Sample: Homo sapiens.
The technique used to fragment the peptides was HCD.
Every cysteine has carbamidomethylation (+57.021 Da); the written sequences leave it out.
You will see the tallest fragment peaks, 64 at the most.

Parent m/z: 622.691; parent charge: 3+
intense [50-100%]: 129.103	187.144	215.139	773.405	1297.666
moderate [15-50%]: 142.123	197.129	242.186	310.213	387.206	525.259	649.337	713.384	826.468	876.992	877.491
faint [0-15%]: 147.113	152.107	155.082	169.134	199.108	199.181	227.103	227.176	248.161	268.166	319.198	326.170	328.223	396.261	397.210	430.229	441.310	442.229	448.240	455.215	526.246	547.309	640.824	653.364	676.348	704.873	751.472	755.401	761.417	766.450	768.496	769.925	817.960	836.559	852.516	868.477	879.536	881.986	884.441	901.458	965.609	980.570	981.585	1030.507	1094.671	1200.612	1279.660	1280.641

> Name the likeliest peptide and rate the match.
ITLLKPGLEQPEVEATK, probability 0.99

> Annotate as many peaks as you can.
[(147.113, "y1 +K"), (248.161, "y2 +T"), (319.198, "y3 +A"), (448.240, "y4 +E"), (547.309, "y5 +V"), (676.348, "y6 +E"), (773.405, "y7 +P"), (387.206, "y7^2"), (901.458, "y8 +Q"), (1030.507, "y9 +E"), (1200.612, "y11 +GL"), (1297.666, "y12 +P"), (649.337, "y12^2"), (713.384, "y13^2 +K"), (769.925, "y14^2 +L"), (826.468, "y15^2 +L"), (876.992, "y16^2 +T"), (215.139, "b2 +IT"), (328.223, "b3 +L"), (441.310, "b4 +L"), (836.559, "b8"), (965.609, "b9 +E"), (129.103, "y1-18"), (430.229, "y4-18"), (755.401, "y7-18"), (884.441, "y8-17"), (442.229, "y8-18^2"), (1279.660, "y12-18"), (1280.641, "y12-17"), (640.824, "y12-17^2"), (704.873, "y13-17^2"), (761.417, "y14-17^2"), (817.960, "y15-17^2"), (868.477, "y16-17^2"), (197.129, "b2-18"), (310.213, "b3-18"), (187.144, "a2"), (155.082, "internal PG"), (199.108, "internal PE-28"), (199.181, "internal LL-28"), (227.103, "internal PE"), (227.176, "internal LL"), (242.186, "internal LK"), (268.166, "internal PGL"), (326.170, "internal PEV"), (396.261, "internal LKPG"), (397.210, "internal PGLE"), (455.215, "internal PEVE"), (877.491, "y16^2 iso1")]

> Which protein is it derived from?
Mevalonate kinase (MVK, Q03426), residues 341 to 357.

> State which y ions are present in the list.
y1, y2, y3, y4, y5, y6, y7, y8, y9, y11, y12, y13, y14, y15 and y16.